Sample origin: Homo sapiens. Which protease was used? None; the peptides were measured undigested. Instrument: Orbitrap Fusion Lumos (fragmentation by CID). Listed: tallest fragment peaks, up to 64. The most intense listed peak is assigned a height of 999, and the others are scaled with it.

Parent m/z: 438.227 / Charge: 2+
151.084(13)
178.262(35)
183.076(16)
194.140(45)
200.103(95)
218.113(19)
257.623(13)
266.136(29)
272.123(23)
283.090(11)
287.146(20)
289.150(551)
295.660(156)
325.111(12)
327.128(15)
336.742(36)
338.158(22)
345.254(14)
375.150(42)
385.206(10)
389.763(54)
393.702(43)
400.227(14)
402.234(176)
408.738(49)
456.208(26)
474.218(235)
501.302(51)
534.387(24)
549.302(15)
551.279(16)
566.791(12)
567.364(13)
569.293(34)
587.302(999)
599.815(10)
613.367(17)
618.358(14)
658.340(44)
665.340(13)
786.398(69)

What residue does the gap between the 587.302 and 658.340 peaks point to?
The residue matching the gap of 71.038 is alanine (A), residue mass 71.037.

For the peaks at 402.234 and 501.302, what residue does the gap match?
Subtraction gives 99.068, which matches the residue mass of valine (V) (99.068).

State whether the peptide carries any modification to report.
None.

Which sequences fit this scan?
SSAEVIAQA - very high

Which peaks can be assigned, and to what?
587.302 b6 | 289.150 y3 | 474.218 b5 | 402.234 y4 | 200.103 y2-18 | 786.398 b8 | 501.302 y5 | 658.340 b7 | 375.150 b4 | 569.293 b6-18 | 456.208 b5-18 | 272.123 y3-17 | 218.113 y2 | 385.206 y4-17

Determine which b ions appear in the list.
b4, b5, b6, b7 and b8.